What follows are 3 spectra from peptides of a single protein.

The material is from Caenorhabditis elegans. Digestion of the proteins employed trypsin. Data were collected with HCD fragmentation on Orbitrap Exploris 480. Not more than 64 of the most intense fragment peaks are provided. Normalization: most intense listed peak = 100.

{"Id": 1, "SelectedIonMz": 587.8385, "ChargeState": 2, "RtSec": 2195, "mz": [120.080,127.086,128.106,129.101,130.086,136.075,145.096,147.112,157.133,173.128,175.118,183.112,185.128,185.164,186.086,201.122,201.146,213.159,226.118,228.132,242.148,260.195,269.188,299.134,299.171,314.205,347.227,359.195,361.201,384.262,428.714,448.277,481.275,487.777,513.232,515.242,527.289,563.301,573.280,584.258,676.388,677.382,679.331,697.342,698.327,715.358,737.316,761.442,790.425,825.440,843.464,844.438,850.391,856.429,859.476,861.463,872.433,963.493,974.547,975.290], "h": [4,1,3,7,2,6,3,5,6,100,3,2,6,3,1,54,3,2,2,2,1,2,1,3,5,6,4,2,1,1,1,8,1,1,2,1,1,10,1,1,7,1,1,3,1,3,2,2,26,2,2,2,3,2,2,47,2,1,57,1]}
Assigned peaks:
173.128 → a2
974.547 → y9
201.122 → b2
861.463 → y8
790.425 → y7
563.301 → y5
448.277 → y4
676.388 → y6
129.101 → y1-H2O
314.205 → b3
157.133 → internal IA-CO
185.128 → internal IA
299.171 → internal IAN
147.112 → y1
347.227 → y3
185.164 → internal VI-CO
844.438 → y8-NH3
260.195 → y2
228.132 → internal NI
183.112 → b2-H2O
213.159 → internal VI
130.086 → y1-NH3
481.275 → b5-H2O
487.777 → y9²⁺
186.086 → internal AN
Hits:
* TVIANIDTSIK [confident]

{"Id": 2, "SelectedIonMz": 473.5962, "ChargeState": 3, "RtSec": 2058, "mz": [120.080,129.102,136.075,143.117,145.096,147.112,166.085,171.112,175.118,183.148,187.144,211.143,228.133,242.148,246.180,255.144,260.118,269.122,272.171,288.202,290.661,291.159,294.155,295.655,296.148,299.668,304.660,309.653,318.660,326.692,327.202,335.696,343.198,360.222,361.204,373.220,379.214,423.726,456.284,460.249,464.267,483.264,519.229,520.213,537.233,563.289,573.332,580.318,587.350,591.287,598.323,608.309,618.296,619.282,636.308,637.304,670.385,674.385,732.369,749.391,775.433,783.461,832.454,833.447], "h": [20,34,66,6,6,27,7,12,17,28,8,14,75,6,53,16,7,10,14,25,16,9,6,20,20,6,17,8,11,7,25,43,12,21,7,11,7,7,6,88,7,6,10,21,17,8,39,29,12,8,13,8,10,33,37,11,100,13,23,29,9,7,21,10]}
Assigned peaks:
670.385 → y6
460.249 → y4
335.696 → y6²⁺
573.332 → y5
636.308 → b6
619.282 → b6-NH3
749.391 → b7
183.148 → internal LP-CO
732.369 → b7-NH3
520.213 → b5-NH3
537.233 → b5
175.118 → y1
255.144 → y2-NH3
272.171 → y2
211.143 → internal LP
318.660 → b6²⁺
373.220 → y3
618.296 → b6-H2O
269.122 → b5²⁺
519.229 → b5-H2O
309.653 → b6-H2O²⁺
608.309 → a6
260.118 → b5-H2O²⁺
326.692 → y6-H2O²⁺
783.461 → y7
423.726 → b8²⁺
294.155 → internal VHG
Hits:
* QDVHGVLPLSTPR [confident]

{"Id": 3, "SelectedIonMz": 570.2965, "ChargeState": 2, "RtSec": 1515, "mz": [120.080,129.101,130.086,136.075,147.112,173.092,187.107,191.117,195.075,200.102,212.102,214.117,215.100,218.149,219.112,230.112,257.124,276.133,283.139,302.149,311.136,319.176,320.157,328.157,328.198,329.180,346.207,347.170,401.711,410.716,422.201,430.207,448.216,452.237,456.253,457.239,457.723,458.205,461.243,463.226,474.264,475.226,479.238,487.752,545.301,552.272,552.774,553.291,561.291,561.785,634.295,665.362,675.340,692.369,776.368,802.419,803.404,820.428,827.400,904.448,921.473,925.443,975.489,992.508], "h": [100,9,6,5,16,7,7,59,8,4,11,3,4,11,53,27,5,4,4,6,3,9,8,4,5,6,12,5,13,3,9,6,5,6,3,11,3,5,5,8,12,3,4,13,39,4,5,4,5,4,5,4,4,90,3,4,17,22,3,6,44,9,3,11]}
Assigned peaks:
120.080 → immonium F
692.369 → y6
191.117 → a2
219.112 → b2
921.473 → y8
545.301 → y5
230.112 → internal TQ
820.428 → y7
803.404 → y7-NH3
147.112 → y1
487.752 → y9-H2O²⁺
346.207 → y3
474.264 → y4
992.508 → y9
218.149 → y2
457.239 → y4-NH3
212.102 → internal TQ-H2O
129.101 → y1-H2O
320.157 → b3
173.092 → internal AT
904.448 → y8-NH3
302.149 → b3-H2O
430.207 → b4-H2O
130.086 → y1-NH3
452.237 → y8-H2O²⁺
329.180 → y3-NH3
328.198 → y3-H2O
561.291 → p-H2O²⁺
461.243 → y8²⁺
347.170 → internal QFA
257.124 → internal QQ
448.216 → b4
561.785 → p-NH3²⁺
276.133 → internal QF
200.102 → internal AQ
675.340 → y6-NH3
456.253 → y4-H2O
975.489 → y9-NH3
410.716 → y7²⁺
475.226 → internal QFAQ
776.368 → b7-H2O
Hits:
* FATQFAQQAK [confident]

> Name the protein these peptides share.
C2H2-type domain-containing protein (die-1, A0A131MCL4).

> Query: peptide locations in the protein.
FATQFAQQAK (124-133), TVIANIDTSIK (346-356), QDVHGVLPLSTPR (384-396).

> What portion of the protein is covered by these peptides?
34 of 646 amino acid residues (5%).